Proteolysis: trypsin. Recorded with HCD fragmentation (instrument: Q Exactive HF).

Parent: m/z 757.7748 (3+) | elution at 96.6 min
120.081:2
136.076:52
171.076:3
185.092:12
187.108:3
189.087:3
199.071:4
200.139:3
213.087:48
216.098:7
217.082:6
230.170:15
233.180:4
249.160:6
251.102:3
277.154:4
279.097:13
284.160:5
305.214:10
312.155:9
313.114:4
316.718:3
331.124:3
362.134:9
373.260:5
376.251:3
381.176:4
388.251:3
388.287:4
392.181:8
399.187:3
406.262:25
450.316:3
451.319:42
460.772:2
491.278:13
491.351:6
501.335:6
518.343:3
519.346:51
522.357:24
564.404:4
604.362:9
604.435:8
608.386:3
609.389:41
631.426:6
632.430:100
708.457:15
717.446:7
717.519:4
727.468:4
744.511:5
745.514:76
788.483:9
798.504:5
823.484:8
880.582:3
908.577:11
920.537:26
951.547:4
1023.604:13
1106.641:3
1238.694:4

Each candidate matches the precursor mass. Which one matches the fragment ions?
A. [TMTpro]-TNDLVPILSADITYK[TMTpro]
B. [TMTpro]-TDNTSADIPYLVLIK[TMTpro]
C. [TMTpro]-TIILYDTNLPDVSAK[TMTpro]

[TMTpro]-TIILYDTNLPDVSAK[TMTpro], listed as C.

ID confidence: firm
Fragment matches:
  136.08 imm. Y
  185.09 int PD-CO
  187.11 int VS
  189.09 int DT-CO
  199.07 int DT-H2O
  213.09 int PD
  216.10 int TN
  217.08 int DT
  249.16 int LY-CO
  251.10 int YD-CO
  277.15 int LY
  279.10 int YD
  305.21 whole tag
  312.16 int PDV
  313.11 int DTN-H2O
  331.12 int DTN
  392.18 int LYD
  399.19 int PDVS
  406.26 b1
  451.32 y1
  460.77 y6++
  491.35 a2
  501.34 b2-H2O
  519.35 b2
  522.36 y2
  604.44 a3
  609.39 y3
  632.43 b3
  708.46 y4
  717.52 a4
  745.51 b4
  823.48 y5
  880.58 a5
  908.58 b5
  920.54 y6
  1023.60 b6
  1106.64 b7-H2O
  1238.69 b8